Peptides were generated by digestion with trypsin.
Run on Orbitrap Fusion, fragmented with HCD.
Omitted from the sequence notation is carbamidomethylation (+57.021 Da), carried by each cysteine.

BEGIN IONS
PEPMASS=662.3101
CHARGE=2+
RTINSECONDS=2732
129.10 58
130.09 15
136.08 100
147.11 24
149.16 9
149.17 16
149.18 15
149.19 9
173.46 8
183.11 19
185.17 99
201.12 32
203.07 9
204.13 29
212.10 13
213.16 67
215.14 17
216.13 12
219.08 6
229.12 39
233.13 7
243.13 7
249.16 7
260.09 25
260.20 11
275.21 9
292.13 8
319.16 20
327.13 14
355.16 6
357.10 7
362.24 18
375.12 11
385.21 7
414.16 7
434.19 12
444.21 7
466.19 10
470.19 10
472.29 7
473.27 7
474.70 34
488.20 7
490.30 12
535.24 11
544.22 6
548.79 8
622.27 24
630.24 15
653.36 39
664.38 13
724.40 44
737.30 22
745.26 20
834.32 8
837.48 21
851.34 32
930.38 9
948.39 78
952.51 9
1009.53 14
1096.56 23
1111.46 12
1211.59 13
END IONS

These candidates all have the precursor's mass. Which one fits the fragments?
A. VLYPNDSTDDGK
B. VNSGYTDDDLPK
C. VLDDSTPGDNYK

Best fit: A
The b and y ion matches total 13 for A, 1 for B and 3 for C.

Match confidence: 99%
Peaks accounted for: 136.08 -> immonium Y; 185.17 -> a2; 948.39 -> y9; 213.16 -> b2; 129.10 -> y1-H2O; 474.70 -> y9++; 851.34 -> y8; 204.13 -> y2; 147.11 -> y1; 622.27 -> y6; 737.30 -> y7; 319.16 -> y3; 130.09 -> y1-NH3; 630.24 -> int PNDSTD; 327.13 -> int PND; 212.10 -> int PN; 434.19 -> y4; 1111.46 -> y10; 535.24 -> y5; 466.19 -> y9-NH3++; 930.38 -> y9-H2O; 203.07 -> int DS; 834.32 -> y8-NH3; 414.16 -> int PNDS; 473.27 -> b4